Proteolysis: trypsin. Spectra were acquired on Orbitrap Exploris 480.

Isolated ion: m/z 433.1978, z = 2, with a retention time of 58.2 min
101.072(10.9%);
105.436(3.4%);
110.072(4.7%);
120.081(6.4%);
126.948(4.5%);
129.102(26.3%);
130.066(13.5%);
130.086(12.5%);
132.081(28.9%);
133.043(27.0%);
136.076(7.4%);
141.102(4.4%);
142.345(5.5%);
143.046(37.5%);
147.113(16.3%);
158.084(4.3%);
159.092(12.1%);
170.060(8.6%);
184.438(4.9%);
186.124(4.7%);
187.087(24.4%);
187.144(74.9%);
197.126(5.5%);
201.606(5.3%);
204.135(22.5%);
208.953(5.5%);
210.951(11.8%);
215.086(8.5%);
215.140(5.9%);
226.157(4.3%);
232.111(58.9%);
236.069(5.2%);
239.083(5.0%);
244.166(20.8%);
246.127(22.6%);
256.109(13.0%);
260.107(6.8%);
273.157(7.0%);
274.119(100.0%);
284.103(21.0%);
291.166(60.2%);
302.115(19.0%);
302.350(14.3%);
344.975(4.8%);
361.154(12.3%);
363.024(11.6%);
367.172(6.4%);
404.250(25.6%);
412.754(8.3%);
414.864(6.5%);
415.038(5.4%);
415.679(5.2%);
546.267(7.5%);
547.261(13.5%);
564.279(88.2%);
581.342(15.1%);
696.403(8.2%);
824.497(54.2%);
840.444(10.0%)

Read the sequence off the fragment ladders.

A neutral mass of 864.381 Da follows from the precursor at m/z 433.1978 with charge 2+.

y-ion ladder, read starting at the C-terminus, from H2O plus a proton (19.018):
y1 147.113: +128.095 = K
y2 204.135: +57.022 = G
y3 291.166: +87.031 = S
y4 404.250: +113.084 = L/I
y5 564.279: +160.029 = C(+57.02)
How far from the last y ion to MH+? 301.11 = perhaps D + W (order unknown)

These steps get as far as [gap 301.11]C[Carbamidomethyl]LSGK, leaving the gaps open. Leu and Ile weigh the same, so both are written L.

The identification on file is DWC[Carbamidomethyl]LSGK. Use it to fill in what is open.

Gap 301.11 -> DW (301.106)
Peptide mass: 864.380 Da (calculated).

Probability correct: 99%
Ion assignments:
147.11	y1
204.14	y2
291.17	y3
404.25	y4
564.28	y5
302.12	b2
129.10	y1-H2O
130.09	y1-NH3
186.12	y2-H2O
273.16	y3-H2O
546.27	y5-H2O
547.26	y5-NH3
367.17	y6-NH3++
284.10	b2-H2O
274.12	a2
361.15	internal C[Carbamidomethyl]LS
133.04	Imm-C(cam)
159.09	Imm-W